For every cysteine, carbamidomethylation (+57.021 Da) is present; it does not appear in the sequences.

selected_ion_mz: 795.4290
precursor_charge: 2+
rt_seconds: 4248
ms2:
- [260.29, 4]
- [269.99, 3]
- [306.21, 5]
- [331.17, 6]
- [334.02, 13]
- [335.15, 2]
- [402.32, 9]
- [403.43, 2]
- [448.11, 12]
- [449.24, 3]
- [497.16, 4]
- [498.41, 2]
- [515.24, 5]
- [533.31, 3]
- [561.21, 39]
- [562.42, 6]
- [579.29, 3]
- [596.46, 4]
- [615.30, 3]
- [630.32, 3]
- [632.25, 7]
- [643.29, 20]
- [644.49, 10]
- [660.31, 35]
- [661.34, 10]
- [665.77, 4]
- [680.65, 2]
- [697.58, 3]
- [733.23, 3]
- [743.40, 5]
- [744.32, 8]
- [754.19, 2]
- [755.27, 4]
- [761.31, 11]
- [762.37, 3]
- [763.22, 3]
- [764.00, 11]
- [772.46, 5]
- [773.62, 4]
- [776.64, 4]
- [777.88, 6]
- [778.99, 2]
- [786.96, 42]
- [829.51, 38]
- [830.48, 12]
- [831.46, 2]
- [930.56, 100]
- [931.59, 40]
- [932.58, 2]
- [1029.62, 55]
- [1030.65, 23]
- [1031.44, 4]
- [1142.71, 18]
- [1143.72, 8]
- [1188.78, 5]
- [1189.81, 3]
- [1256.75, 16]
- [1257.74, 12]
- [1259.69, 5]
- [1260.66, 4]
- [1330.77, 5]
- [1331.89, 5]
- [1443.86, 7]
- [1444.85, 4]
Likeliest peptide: M[Oxidation]WNLVTGQEIAALK
Confidence: 98%
Elemental formula: C71H116N18O21S
Theoretical neutral mass: 1588.8283 Da
Explained intensity: 79%
Backbone bonds with an ion: 10 of 13
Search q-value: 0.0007
Organism: Mus musculus
Order taken from the database: M1-W2, Q8-I10
Assigned peaks:
- y2, 260.29
- y3, 331.17
- y4, 402.32
- y7, 772.46
- y8, 829.51
- y9, 930.56
- y10, 1029.62
- y11, 1142.71
- y12, 1256.75
- b2, 334.02
- b3, 448.11
- b4, 561.21
- b5, 660.31
- b6, 761.31
- b11, 1259.69
- b12, 1330.77
- b13, 1443.86
- y5-NH3, 498.41
- b5-NH3, 643.29
- b6-H2O, 743.40
- b6-NH3, 744.32
- a2, 306.21
- a4, 533.31
- a5, 632.25
- y4 13C, 403.43
- b3 13C, 449.24
- b5 13C, 661.34
- b6 13C, 762.37
- y8 13C, 830.48
- y9 13C, 931.59
- y10 13C, 1030.65
- y11 13C, 1143.72
- y12 13C, 1257.74
- b11 13C, 1260.66
- b12 13C, 1331.89
- b13 13C, 1444.85

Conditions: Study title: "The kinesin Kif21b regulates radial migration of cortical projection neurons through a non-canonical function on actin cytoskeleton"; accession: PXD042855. Species: Mus musculus. Recorded for this sample: material: brain cortex; time: embryonic day 18. Digestion of the proteins employed trypsin. Fragmentation: CID; instrument: Orbitrap Exploris 480. MS2 resolution: low (0.5 m/z tolerance).